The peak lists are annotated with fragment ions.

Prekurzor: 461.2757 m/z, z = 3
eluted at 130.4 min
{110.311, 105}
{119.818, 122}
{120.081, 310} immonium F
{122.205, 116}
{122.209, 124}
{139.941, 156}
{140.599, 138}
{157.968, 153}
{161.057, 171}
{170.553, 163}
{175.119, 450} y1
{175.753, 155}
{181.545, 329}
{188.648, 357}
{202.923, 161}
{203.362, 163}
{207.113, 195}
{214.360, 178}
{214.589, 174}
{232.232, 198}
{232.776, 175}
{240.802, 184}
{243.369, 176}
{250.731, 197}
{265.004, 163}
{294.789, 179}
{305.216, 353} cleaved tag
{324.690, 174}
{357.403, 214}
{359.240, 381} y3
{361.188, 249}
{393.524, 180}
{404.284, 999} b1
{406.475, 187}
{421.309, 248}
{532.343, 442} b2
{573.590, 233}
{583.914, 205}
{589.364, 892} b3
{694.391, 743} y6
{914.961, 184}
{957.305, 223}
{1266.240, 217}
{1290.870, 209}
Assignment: (tmtpro)-VQGVSFTALR [confident]
Theoretical neutral mass: 1380.8050 Da
Source protein: Kelch repeat and BTB domain-containing protein 11 (Kbtbd11, Q8BNW9)
Residues: 182-191
Taxon: Mus musculus
Observed mass: 1380.805 Da
Residues the ladder does not order: S5-T7, A8-L9

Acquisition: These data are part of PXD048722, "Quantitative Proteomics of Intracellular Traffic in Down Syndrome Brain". The sample is from Mus musculus. Conditions of this sample: strain: Ts65Dn x B6C3F1 offspring; material: cerebral cortex synaptic fraction; extract: Triton-insoluble synaptic fraction. Protease used: trypsin. Run on Orbitrap Fusion.